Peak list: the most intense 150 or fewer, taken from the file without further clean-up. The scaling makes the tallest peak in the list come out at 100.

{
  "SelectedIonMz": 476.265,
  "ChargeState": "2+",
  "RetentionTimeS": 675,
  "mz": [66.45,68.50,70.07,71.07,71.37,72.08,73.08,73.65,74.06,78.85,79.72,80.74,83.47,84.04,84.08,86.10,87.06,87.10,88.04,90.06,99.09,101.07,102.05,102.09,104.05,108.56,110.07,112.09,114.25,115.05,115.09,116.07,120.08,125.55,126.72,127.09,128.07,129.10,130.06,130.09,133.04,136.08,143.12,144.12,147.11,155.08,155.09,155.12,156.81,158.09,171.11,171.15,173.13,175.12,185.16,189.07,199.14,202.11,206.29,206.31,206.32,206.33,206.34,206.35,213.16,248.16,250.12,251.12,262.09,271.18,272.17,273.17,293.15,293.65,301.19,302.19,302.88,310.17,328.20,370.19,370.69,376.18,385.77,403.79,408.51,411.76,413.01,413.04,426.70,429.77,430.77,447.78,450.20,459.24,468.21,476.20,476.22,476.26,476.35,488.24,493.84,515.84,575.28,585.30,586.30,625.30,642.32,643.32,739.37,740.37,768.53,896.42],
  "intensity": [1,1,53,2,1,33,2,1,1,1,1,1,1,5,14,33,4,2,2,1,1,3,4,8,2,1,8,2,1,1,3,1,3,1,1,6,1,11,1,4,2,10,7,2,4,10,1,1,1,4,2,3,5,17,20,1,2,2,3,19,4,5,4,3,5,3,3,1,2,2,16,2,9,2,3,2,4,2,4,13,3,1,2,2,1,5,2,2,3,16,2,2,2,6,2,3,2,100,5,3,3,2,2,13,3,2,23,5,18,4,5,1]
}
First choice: VLPGPSQ(+0.98)PR
Posterior probability: 0.98
Matched intensity: 60%; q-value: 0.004; From protein: LIM domain-binding protein 3 (Ldb3, Q9JKS4); Protein positions: 182-190; Order taken from the database: V1-L2, S6-Q7
Assignments: 476.26 (prec++) | 70.07 (immonium P) | 72.08 (immonium V) | 86.10 (immonium L/I) | 642.32 (y6+) | 185.16 (a2+) | 739.37 (y7+) | 175.12 (y1+) | 272.17 (y2+) | 370.19 (y7++) | 585.30 (y5+) | 155.08 (int(PG)) | 293.15 (y5++) | 127.09 (int(PG-CO)) | 643.32 (y6+ isotope) | 213.16 (b2+) | 158.09 (y1-NH3+) | 740.37 (y7+ isotope) | 586.30 (y5+ isotope) | 488.24 (y4+) | 370.69 (y7++ isotope) | 293.65 (y5++ isotope) | 468.21 (int(PGPSQ(+0.98))) | 87.10 (immonium L/I isotope) | 73.08 (immonium V isotope) | 112.09 (immonium R-NH3) | 273.17 (y2+ isotope) | 71.07 (immonium P isotope) | 625.30 (y6-NH3+)

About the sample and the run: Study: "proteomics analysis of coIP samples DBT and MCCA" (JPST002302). The origin of the sample is Mus musculus. Recorded for this sample: genotype: wild type; treatment: IgG control pull-down. The protein sample was treated with trypsin for digestion. Instrument: Q Exactive, HCD.